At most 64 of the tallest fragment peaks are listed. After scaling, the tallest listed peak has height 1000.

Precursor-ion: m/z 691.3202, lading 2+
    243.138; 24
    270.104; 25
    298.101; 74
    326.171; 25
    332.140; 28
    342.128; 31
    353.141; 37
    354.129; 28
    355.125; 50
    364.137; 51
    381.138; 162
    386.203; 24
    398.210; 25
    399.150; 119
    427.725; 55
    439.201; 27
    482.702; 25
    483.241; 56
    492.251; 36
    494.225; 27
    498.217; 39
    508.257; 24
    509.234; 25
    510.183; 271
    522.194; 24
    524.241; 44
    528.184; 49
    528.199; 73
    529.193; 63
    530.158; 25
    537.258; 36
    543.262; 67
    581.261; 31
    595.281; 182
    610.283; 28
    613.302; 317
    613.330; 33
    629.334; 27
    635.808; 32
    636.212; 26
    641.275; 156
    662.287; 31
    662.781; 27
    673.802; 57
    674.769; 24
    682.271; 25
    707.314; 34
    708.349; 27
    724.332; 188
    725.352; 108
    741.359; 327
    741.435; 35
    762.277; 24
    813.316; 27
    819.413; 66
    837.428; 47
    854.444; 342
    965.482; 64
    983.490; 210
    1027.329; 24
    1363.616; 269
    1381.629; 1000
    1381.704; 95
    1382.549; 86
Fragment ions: 398.210 y3 | 613.302 y5 | 741.359 y6 | 854.444 y7 | 427.725 y7++ | 983.490 y8 | 492.251 y8++ | 635.808 y11++ | 298.101 b3 | 399.150 b4 | 528.199 b5 | 641.275 b6 | 508.257 y4-H2O | 724.332 y6-NH3 | 837.428 y7-NH3 | 965.482 y8-H2O | 483.241 y8-H2O++ | 381.138 b4-H2O | 510.183 b5-H2O | 270.104 a3 | 1381.629 parent
Peptide call: [-17.0265]-QGETELQSQNHK - confident, 99%
Chemical formula: C56H88N18O23; Precursor error: -0.8 ppm; Share of listed intensity explained: 64%; Bond coverage: 7 of 11; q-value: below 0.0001; Residues whose order the peaks leave open: G2-E3, S8-Q9, N10-K12

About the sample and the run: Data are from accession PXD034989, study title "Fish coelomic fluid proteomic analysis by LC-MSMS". Proteins were subjected to digestion with trypsin. Instrument for these spectra: timsTOF Pro.